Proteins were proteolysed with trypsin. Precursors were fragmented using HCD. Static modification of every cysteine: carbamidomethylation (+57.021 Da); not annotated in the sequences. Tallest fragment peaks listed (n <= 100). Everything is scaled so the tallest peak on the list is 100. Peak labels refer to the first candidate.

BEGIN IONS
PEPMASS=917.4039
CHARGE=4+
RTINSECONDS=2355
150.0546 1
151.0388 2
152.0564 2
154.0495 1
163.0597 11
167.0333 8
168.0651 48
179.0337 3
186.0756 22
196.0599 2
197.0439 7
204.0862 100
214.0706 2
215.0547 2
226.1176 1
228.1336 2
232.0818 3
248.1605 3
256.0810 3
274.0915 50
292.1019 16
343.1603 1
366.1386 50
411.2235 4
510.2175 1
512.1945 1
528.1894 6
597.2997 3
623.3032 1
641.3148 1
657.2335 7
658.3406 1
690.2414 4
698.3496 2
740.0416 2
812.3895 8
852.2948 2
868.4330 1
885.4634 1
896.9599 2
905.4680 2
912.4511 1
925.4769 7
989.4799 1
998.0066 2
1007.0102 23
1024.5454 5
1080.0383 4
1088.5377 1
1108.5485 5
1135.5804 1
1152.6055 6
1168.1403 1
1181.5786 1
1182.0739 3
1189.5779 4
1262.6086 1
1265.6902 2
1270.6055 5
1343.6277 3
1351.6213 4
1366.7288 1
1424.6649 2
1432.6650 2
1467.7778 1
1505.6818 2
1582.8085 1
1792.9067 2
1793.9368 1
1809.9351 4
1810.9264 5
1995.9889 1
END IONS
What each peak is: y2 248.1605; y3 411.2235; y4 597.2997; y5 698.3496; y6 812.3895; y7 925.4769; y8 1024.5454; y9 1152.6055; y10 1265.6902; y11 1366.7288; y12 1467.7778; y13 1582.8085; b2 228.1336; b3 343.1603; b6 658.3406; b8 885.4634; y9-NH3 1135.5804; b6-NH3 641.3148; b8-NH3 868.4330; HexNAc-2H2O oxonium 168.0651; HexNAc-H2O oxonium 186.0756; HexNAc oxonium 204.0862; NeuAc-H2O oxonium 274.0915; NeuAc oxonium 292.1019; HexHexNAc oxonium 366.1386; HexHexNAcFuc oxonium 512.1945; Hex2HexNAc oxonium 528.1894; HexHexNAcNeuAc oxonium 657.2335; Y0 2+ 905.4680; Y1 2+ 1007.0102; Y1+Fuc 2+ 1080.0383; Y2 2+ 1108.5485; Y2+Fuc 2+ 1181.5786; Y3 2+ 1189.5779; Y4 2+ 1270.6055; Y5 2+ 1351.6213; Y0 1809.9351; Y2+Fuc 2+ M+1 1182.0739; Y0 M+1 1810.9264
Top hit: LN(+1856.66)DTTLQVLNTWYTK
Reliability: 0.90
Modifications: an N-glycan of composition HexNAc3Hex5Fuc1NeuAc1 on N2
Calculated mass: 3665.5864 Da
Explained intensity: 84%
Cleavages seen: 12 of 14
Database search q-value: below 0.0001
Residues the ladder does not order: L1-N2, T14-K15